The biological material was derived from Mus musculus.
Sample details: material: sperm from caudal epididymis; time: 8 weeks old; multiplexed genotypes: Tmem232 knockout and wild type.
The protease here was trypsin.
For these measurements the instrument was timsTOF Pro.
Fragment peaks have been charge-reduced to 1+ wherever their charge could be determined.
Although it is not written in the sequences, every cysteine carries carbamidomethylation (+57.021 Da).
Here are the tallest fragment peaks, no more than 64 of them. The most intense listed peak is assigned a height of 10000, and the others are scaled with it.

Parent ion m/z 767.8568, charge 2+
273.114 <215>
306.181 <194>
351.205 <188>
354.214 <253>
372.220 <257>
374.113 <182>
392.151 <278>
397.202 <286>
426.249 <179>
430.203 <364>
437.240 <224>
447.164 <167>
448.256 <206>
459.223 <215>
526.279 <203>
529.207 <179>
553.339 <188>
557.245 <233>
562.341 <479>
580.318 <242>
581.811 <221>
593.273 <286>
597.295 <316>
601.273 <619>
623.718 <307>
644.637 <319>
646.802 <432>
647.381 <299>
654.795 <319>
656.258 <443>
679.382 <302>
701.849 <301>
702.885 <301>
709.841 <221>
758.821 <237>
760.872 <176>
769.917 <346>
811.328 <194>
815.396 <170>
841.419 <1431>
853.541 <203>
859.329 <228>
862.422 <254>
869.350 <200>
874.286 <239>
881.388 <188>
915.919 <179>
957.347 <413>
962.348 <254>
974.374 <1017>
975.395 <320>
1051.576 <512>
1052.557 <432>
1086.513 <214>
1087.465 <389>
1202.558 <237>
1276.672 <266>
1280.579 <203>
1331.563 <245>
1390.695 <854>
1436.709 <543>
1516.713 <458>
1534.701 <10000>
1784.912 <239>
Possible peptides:
  AREEDEEDLLMGK: 0.90
Modifications: none; Calculated monoisotopic mass: 1533.6981 Da; Intensity explained: 42%; Cleavages seen: 4 of 12; Source protein: Calreticulin-3 (Calr3, Q9D9Q6); Organism: Mus musculus; Neutral mass: 1533.699 Da; Order not fixed by the main ion series: A1-E7, L10-M11, G12-K13
Annotated peaks:
448.256: y4
859.329: b7
974.374: b8 +D
1087.465: b9 +L
1331.563: b11 +LM
459.223: y8-NH3(2+)
957.347: b8-NH3
1534.701: precursor